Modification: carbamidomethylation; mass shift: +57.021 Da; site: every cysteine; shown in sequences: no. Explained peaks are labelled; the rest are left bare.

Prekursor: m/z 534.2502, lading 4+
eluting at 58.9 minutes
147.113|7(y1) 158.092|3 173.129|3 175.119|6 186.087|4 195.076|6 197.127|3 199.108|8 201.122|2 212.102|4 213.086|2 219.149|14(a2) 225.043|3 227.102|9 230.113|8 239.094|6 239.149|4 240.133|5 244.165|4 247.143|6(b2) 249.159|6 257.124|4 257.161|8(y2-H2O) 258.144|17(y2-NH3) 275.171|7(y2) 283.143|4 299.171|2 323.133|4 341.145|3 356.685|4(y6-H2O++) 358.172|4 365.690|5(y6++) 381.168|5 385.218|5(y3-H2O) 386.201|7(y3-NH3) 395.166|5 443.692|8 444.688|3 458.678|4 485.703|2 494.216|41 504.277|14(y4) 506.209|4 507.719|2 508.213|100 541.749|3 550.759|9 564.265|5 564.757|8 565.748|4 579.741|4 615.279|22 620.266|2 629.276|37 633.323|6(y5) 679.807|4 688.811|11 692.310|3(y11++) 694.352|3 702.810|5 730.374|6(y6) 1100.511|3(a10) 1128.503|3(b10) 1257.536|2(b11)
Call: VFYLGGNPEIEFPETQQK, carrying a calcium ion in place of two protons (+37.947 Da) at an undetermined site
Probability correct: 90%
Runners-up: none in contention

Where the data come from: Protease for the digest: trypsin. Fragmentation | HCD.